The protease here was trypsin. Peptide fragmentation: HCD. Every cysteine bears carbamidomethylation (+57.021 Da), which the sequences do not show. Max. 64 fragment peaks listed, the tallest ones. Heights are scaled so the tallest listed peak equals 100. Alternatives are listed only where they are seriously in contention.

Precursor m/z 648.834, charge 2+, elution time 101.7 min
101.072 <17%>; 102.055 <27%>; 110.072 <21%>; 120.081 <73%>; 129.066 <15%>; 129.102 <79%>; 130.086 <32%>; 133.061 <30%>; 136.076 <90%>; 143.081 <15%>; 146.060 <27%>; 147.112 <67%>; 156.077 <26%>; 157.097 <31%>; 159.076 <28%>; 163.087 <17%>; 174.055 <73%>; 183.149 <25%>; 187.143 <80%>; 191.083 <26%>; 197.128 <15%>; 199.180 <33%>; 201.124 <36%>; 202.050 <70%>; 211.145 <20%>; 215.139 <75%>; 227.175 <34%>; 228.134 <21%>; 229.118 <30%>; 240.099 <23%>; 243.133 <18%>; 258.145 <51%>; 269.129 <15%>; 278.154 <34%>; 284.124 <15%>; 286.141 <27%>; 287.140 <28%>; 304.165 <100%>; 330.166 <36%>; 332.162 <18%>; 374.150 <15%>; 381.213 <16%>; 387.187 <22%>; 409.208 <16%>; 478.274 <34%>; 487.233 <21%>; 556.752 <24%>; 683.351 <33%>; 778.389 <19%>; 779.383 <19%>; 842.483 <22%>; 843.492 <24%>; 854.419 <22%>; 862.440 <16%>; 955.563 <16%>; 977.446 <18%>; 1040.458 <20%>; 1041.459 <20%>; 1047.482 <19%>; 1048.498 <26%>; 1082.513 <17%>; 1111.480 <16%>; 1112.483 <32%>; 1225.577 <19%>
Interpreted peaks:
y1	156.077
y3	374.150
y4	487.233
y6	683.351
y8	854.419
b2	215.139
b3	330.166
y7-H2O	779.383
b2-H2O	197.128
a2	187.143
imm H	110.072
Plausible peptides:
#1 TLDLGNPVLSMH (secure, 99%)
Modifications: none | Chemical formula: C56H93N15O18S | Matched intensity: 18% | Backbone bonds with an ion: 7 of 11 | Precursor neutral mass: 1295.653 Da | Specificity: one end was not made by the enzyme